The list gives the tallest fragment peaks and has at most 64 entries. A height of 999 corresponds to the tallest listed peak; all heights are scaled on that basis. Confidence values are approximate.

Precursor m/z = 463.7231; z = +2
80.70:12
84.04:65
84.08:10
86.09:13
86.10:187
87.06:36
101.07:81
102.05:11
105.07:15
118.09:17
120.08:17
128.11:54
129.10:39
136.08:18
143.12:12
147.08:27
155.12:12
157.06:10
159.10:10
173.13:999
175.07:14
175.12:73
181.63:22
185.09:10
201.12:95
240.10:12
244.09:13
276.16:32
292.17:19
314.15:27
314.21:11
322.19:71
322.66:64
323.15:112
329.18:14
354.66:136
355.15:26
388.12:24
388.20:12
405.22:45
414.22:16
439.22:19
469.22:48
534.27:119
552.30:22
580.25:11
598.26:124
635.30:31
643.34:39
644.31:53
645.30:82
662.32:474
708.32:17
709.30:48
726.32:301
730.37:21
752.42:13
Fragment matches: imm(E-H2O) at 84.04, imm(L/I) at 86.10, imm(Q) at 101.07, imm(E) at 102.05, imm(F) at 120.08, a2+ at 173.13, y1+ at 175.12, b2+ at 201.12, y2+ at 322.19, b3+ at 329.18, y5-H2O++ at 354.66, y5-NH3++ at 355.15, y3-CH4SO+ at 405.22, y3+ at 469.22, y4-CH4SO+ at 534.27, y4-H2O+ at 580.25, y4+ at 598.26, y5-CH4SO+ at 662.32, y5-H2O+ at 708.32, y5-NH3+ at 709.30, y5+ at 726.32
Sequences that fit:
1. SIQEM[Oxidation]FR 99%
PTMs: oxidation on M5 | Elemental formula: C39H63N11O13S | Theoretical neutral mass: 925.4328 Da | Error: -1.2 ppm | Share of listed intensity explained: 76% | Cleavages seen: 5 of 6 | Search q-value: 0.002 | Observed mass: 925.432 Da | Cleavage: one end was not made by the enzyme | Order taken from the database: S1-I2

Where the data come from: The sample was prepared from Arabidopsis thaliana. The sample: genotype: DCS2 overexpression (YFP tag); treatment: immunoprecipitation bait DCS2 (YFP tag). Proteolytic enzyme: trypsin. Mass spectrometer: Orbitrap Fusion. Fragmentation method: HCD.